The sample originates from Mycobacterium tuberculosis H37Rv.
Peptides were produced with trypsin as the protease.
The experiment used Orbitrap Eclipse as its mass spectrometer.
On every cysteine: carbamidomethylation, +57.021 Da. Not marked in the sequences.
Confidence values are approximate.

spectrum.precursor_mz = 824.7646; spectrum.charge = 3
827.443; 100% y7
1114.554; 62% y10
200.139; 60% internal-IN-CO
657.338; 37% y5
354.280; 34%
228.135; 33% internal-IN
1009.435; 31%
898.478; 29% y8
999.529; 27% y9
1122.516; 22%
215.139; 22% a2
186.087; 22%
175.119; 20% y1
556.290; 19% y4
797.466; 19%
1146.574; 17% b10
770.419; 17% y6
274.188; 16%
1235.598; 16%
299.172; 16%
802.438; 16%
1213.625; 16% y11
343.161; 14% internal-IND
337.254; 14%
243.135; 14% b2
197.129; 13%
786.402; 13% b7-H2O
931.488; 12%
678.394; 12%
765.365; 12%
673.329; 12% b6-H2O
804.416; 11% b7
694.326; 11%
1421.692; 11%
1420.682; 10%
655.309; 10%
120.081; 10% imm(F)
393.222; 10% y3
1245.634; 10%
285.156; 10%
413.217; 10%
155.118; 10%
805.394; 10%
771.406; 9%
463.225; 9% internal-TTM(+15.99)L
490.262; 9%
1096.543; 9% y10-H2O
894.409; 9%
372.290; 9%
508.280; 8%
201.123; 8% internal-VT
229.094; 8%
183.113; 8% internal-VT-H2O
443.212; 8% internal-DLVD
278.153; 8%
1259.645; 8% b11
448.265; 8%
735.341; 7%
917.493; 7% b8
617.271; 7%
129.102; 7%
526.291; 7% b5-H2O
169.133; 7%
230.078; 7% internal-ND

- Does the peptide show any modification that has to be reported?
  Yes. Present: oxidation on M6.

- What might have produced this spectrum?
  EIVTTM(+15.99)LINDLVDTAGITYAFR, 99%